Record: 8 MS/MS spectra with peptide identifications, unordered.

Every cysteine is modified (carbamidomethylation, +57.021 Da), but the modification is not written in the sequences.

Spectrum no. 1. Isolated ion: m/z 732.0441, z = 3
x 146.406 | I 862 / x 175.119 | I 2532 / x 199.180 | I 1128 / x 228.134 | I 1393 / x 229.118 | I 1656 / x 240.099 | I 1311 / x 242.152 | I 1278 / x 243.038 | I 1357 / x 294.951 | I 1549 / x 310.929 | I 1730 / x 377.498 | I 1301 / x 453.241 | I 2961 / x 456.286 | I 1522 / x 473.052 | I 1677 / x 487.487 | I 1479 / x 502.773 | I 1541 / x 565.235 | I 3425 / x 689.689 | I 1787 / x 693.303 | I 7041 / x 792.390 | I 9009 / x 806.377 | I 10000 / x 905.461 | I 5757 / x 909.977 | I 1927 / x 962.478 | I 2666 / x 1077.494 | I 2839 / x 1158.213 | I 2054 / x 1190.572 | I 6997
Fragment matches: 175.119 is y1, 229.118 is int LD, 242.152 is int IQ, 453.241 is b8^2+, 502.773 is b9^2+, 565.235 is y4, 693.303 is y5, 792.390 is b7, 806.377 is y6, 905.461 is b8, 962.478 is y8, 1077.494 is y9, 1190.572 is y10
Candidates, best first:
#1 [Acetyl]-SKTYGNVLVLDGVIQCTER 0.99

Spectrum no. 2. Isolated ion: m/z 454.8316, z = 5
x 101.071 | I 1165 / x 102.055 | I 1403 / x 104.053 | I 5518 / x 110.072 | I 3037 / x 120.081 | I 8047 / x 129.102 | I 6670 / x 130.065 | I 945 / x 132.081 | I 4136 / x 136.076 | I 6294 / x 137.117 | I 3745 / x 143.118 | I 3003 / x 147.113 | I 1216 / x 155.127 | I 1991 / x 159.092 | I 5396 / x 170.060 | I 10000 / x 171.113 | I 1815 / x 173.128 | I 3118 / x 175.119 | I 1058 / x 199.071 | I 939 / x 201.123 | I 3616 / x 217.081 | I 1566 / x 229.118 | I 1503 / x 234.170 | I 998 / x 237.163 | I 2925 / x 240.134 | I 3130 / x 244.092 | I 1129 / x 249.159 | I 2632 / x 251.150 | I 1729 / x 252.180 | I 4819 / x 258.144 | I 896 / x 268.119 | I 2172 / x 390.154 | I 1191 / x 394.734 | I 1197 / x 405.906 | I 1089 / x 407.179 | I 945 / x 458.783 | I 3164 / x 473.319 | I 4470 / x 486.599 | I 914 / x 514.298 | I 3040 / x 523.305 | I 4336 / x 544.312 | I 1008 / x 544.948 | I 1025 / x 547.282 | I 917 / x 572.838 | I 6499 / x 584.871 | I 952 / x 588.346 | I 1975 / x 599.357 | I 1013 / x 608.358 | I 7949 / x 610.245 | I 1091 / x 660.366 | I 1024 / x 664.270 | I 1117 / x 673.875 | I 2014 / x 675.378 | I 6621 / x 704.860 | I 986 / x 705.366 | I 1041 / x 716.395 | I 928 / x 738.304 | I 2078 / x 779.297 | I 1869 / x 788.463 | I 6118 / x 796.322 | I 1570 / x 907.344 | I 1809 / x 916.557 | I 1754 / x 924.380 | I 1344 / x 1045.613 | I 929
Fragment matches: 101.071 is immonium Q, 102.055 is immonium E, 104.053 is immonium M, 110.072 is immonium H, 129.102 is y1-H2O, 143.118 is int AV-CO, 147.113 is y1, 159.092 is immonium W, 171.113 is int AV, 173.128 is int LS-CO, 201.123 is int LS, 229.118 is int VE, 237.163 is y4^2+, 240.134 is int EK-H2O, 244.092 is int DQ, 251.150 is int LH, 258.144 is int EK, 268.119 is b4-NH3^2+, 390.154 is b6-NH3^2+, 394.734 is y7^2+, 405.906 is y11^3+, 458.783 is y8^2+, 473.319 is y4, 514.298 is y9-H2O^2+, 523.305 is y9^2+, 572.838 is y10^2+, 588.346 is y5, 599.357 is y11-H2O^2+, 608.358 is y11^2+, 664.270 is b5-NH3, 673.875 is y12^2+, 675.378 is y6, 779.297 is b6-NH3, 788.463 is y7, 796.322 is b6, 916.557 is y8, 924.380 is b7
Candidates, best first:
#1 WLHN[Deamidated]EDQMAVEKLSDGIRK 0.98

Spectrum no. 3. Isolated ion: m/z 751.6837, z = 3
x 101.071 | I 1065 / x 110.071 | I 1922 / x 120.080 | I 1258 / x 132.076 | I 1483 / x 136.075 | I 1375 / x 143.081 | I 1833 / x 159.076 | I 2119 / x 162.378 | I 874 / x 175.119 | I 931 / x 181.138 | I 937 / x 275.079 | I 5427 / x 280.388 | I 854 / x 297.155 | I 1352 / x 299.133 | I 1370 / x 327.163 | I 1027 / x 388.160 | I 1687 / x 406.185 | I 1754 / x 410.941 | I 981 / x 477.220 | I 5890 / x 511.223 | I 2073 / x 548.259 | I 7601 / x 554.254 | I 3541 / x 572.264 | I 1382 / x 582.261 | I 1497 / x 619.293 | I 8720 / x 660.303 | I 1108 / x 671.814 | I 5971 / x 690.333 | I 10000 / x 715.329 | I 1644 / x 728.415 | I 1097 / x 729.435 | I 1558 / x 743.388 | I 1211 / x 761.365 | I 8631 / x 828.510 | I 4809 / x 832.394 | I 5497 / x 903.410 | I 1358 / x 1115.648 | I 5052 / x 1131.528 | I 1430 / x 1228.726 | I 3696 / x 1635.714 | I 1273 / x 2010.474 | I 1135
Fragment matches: 120.080 is immonium F, 143.081 is int AA, 159.076 is b2, 175.119 is y1, 299.133 is b4-H2O, 406.185 is y3, 477.220 is y4, 548.259 is y5, 572.264 is b7-H2O, 619.293 is y6, 671.814 is y17^2+, 690.333 is y7, 715.329 is y18^2+, 761.365 is y8, 1131.528 is y14
Candidates, best first:
#1 SAASSSVSFSPGGGGGGAAAAAAAACR 0.90

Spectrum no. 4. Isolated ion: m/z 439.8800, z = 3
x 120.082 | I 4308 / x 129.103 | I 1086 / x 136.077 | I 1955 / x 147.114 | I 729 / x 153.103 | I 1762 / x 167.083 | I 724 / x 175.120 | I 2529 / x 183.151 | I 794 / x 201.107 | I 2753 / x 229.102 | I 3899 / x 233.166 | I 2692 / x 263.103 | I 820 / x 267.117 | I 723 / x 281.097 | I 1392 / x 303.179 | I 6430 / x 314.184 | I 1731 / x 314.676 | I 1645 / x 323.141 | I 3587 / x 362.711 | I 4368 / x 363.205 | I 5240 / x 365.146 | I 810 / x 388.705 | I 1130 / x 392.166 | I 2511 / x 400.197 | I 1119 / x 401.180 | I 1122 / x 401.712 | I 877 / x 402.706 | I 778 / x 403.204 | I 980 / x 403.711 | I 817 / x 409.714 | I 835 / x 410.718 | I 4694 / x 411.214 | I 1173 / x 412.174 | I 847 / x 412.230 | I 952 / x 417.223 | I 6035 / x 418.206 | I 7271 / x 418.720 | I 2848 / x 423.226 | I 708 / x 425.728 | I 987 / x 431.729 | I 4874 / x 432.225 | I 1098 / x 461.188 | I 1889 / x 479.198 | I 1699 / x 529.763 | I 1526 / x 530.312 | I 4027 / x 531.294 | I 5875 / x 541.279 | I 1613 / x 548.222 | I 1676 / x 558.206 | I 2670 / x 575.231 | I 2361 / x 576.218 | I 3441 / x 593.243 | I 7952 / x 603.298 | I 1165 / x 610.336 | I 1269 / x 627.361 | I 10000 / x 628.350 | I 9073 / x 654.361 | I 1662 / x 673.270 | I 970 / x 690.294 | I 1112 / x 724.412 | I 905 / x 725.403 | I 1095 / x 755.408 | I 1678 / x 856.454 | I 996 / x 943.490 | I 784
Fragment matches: 136.077 is immonium Y, 175.120 is y1, 201.107 is a2, 229.102 is b2, 303.179 is y3, 314.676 is y6^2+, 363.205 is y7^2+, 365.146 is int YSN, 392.166 is b3, 400.197 is y4-H2O, 401.180 is y4-NH3, 418.206 is y4, 423.226 is int PPLN[Deamidated], 461.188 is b4-H2O, 479.198 is b4, 531.294 is y5, 575.231 is b5-H2O, 576.218 is b5-NH3, 593.243 is b5, 628.350 is y6, 673.270 is b6-NH3, 690.294 is b6, 725.403 is y7
Candidates, best first:
#1 PMYSNPPLN[Deamidated]GAR 0.90

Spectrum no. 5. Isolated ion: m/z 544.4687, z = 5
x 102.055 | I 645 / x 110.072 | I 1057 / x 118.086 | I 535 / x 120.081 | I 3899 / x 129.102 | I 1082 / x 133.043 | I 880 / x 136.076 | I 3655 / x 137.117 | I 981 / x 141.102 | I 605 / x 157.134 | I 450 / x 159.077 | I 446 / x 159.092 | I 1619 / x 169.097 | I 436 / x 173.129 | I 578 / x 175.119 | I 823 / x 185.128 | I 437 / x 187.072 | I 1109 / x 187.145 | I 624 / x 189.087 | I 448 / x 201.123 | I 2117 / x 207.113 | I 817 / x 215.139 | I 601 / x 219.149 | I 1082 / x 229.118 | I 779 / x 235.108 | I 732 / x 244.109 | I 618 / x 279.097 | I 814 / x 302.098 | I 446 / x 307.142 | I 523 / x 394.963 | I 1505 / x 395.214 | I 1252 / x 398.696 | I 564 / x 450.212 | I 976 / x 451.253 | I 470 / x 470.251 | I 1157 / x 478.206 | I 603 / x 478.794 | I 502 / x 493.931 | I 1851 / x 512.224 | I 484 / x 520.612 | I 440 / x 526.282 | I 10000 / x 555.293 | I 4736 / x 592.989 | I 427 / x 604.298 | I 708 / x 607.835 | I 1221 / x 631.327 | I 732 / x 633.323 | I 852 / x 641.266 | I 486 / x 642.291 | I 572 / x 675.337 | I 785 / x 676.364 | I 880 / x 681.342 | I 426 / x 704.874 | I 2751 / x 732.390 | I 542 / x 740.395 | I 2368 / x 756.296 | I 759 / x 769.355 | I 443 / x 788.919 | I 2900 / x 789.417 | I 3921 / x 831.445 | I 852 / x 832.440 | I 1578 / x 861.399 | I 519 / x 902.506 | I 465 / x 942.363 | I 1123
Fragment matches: 102.055 is immonium E, 110.072 is immonium H, 120.081 is immonium F, 136.076 is immonium Y, 141.102 is int PA-CO, 157.134 is int AL-CO, 159.077 is int DA-CO, 159.092 is immonium W, 169.097 is int PA, 173.129 is int LS-CO, 175.119 is y1, 185.128 is int AL, 187.072 is int DA, 201.123 is int LS, 207.113 is a2, 229.118 is int DL, 235.108 is b2, 244.109 is int GW, 279.097 is int YD, 302.098 is int DAD, 450.212 is a4, 470.251 is y13^3+, 478.206 is b4, 478.794 is y9^2+, 493.931 is y14^3+, 526.282 is y15^3+, 555.293 is y16^3+, 592.989 is y17^3+, 607.835 is y11^2+, 631.327 is y18^3+, 641.266 is b5, 676.364 is y12^2+, 704.874 is y13^2+, 740.395 is y14^2+, 756.296 is b6, 788.919 is y15^2+, 789.417 is y15^2+ M+1, 832.440 is y16^2+, 942.363 is b8
Candidates, best first:
#1 FSGWYDADLSPAGHEEAKRGGQALR 0.99

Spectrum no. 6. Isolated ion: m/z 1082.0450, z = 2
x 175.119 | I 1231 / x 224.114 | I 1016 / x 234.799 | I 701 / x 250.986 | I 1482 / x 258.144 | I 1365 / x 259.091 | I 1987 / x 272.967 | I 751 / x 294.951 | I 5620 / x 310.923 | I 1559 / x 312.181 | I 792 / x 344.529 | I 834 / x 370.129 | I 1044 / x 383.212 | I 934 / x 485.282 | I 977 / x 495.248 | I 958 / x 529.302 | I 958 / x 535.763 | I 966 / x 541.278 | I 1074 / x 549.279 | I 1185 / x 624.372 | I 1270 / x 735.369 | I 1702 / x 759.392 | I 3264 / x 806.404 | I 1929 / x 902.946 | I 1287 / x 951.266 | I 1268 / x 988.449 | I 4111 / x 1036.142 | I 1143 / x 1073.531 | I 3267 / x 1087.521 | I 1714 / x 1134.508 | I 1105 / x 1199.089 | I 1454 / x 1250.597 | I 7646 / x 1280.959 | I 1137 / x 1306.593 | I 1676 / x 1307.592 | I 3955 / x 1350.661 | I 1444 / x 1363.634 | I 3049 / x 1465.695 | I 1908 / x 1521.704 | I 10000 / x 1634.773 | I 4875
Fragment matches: 175.119 is y1, 312.181 is y2, 383.212 is y3, 529.302 is b5, 535.763 is y10-NH3^2+, 541.278 is y5, 624.372 is b6-H2O, 759.392 is y7, 988.449 is y9, 1073.531 is precursor-NH3^2+, 1087.521 is y10, 1250.597 is y11, 1521.704 is y14, 1634.773 is y15
Candidates, best first:
#1 [Acetyl]-ASLSKLGDVYVNDAFGTAHR 0.98

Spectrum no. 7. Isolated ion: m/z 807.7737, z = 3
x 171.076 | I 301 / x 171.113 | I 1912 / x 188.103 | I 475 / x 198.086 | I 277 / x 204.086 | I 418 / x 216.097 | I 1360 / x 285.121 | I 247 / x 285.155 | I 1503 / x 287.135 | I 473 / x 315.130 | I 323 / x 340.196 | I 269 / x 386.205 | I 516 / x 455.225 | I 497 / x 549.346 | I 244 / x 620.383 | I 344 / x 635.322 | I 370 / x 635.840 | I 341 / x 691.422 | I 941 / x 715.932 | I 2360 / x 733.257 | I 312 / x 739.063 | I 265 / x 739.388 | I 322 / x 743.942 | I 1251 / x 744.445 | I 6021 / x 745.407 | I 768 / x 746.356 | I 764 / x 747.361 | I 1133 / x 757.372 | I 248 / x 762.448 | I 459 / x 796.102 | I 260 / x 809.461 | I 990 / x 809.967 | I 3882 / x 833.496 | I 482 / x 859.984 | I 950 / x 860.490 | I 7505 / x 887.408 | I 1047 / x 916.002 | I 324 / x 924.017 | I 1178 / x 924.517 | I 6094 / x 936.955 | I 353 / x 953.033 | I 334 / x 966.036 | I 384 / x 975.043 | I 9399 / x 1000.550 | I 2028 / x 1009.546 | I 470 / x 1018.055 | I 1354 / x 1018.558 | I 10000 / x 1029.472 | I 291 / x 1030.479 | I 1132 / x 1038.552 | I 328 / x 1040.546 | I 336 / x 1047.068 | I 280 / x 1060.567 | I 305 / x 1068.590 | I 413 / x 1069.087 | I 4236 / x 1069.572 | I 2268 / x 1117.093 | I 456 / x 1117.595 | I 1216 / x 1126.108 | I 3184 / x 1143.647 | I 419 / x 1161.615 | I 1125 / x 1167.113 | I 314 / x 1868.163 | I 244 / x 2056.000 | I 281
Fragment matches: 171.113 is b2, 188.103 is int NT-CO, 198.086 is int NT-H2O, 216.097 is int NT, 285.155 is b3, 287.135 is int ANT, 386.205 is b4, 455.225 is b5-H2O, 809.461 is y18^2+, 859.984 is y19^2+, 916.002 is y20-NH3^2+, 924.517 is y20^2+, 966.036 is y21-H2O^2+, 975.043 is y21^2+, 1009.546 is y22-H2O^2+, 1018.558 is y22^2+, 1060.567 is y23-NH3^2+, 1069.087 is y23^2+, 1117.093 is y24-H2O^2+, 1117.595 is y24-NH3^2+, 1126.108 is y24^2+, 1161.615 is y25^2+
Candidates, best first:
#1 VANTSTQ[Deamidated]TVGPRPAAAAAAAATPAVR 0.85
#2 VANTSTQTVGPRPAAAAAAAATPAVR picked at isotope +1 0.05

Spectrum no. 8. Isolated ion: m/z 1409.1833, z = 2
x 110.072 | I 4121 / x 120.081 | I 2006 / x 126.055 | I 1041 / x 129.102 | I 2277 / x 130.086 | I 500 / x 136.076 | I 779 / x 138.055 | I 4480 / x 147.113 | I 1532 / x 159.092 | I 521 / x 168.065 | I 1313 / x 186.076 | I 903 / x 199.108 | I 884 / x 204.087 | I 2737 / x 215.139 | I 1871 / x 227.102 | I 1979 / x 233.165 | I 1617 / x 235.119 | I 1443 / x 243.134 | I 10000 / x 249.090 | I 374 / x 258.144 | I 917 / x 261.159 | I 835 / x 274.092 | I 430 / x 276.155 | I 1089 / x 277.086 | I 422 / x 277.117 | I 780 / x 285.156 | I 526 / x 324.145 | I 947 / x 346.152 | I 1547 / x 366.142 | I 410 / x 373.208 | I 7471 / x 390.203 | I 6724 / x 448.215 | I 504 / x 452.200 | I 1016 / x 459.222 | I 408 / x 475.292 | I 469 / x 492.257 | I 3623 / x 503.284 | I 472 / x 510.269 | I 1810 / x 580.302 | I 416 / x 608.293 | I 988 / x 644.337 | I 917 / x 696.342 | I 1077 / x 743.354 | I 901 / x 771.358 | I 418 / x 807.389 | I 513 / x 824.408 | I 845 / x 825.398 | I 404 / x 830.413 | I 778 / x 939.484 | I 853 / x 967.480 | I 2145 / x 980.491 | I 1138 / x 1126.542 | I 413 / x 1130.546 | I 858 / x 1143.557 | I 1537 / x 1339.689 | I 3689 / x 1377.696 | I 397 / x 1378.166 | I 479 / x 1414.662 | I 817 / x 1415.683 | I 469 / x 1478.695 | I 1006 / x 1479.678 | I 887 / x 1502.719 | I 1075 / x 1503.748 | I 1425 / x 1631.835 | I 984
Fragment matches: 110.072 is immonium H, 120.081 is immonium F, 129.102 is y1-H2O, 130.086 is y1-NH3, 136.076 is immonium Y, 147.113 is y1, 159.092 is immonium W, 199.108 is int PE-CO, 215.139 is a2, 227.102 is int PE, 233.165 is int FI-CO, 235.119 is int HP, 243.134 is b2, 249.090 is int TM[Oxidation], 258.144 is y2-H2O, 261.159 is int FI, 276.155 is y2, 277.086 is int M[Oxidation]E, 277.117 is int EF, 285.156 is int GVQ, 324.145 is int WH, 373.208 is y3, 390.203 is b3, 475.292 is a4, 492.257 is y4-H2O, 503.284 is b4, 510.269 is y4, 644.337 is int PVYGVQ, 696.342 is y5, 743.354 is y12-NH3^2+, 807.389 is y6-NH3, 824.408 is y6, 980.491 is y8, 1126.542 is y9-NH3, 1143.557 is y9, 1339.689 is y11, 1478.695 is b12, 1502.719 is y12
Candidates, best first:
#1 IEFISTM[Oxidation]EGYKYPVYGVQWHPEK 0.99

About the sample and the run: The sample was sourced from Homo sapiens. The digest was prepared with trypsin. Tandem mass spectra were obtained by HCD.